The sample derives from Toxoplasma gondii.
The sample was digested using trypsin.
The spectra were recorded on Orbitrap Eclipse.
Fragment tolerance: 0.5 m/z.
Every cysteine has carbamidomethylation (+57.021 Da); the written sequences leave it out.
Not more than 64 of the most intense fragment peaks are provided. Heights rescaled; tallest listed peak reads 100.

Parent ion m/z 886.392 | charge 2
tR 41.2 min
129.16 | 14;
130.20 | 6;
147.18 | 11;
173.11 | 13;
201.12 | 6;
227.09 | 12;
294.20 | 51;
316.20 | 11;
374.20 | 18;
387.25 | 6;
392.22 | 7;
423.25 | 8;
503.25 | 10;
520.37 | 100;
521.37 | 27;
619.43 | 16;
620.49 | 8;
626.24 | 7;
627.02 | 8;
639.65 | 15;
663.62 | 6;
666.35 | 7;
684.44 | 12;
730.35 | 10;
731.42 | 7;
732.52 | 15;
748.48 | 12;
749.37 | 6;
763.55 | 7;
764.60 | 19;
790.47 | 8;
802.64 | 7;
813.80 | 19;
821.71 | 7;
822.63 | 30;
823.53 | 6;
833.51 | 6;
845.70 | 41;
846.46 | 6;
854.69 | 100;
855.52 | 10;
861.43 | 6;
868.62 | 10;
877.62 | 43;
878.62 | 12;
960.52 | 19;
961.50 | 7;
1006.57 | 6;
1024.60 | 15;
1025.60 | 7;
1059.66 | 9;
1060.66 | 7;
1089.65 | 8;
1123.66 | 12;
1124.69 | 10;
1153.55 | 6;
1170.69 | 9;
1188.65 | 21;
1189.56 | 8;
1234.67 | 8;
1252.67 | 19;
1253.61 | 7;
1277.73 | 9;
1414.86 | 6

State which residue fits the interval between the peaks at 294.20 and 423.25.
The two peaks differ by 129.05; this matches glutamate (E), residue mass 129.04.

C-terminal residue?
Lysine (K).

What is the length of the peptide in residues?
A total of 14 residues.

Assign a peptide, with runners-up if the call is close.
#1 EDM(+15.99)EKVM(+15.99)EEVPEFK | 0.99

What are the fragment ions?
129.16 y1-H2O, 147.18 y1, 227.09 b2-H2O, 294.20 y2, 374.20 b3-H2O, 392.22 b3, 423.25 y3, 503.25 b4-H2O, 520.37 y4, 619.43 y5, 620.49 y5+i, 730.35 b6-H2O, 748.48 b6 or y6, 764.60 y12(2+), 1024.60 y8, 1025.60 y8+i, 1123.66 y9, 1124.69 y9+i, 1153.55 b9, 1234.67 b10-H2O, 1252.67 b10, 1253.61 b10+i

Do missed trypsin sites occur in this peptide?
Count: 1. Location: after K5.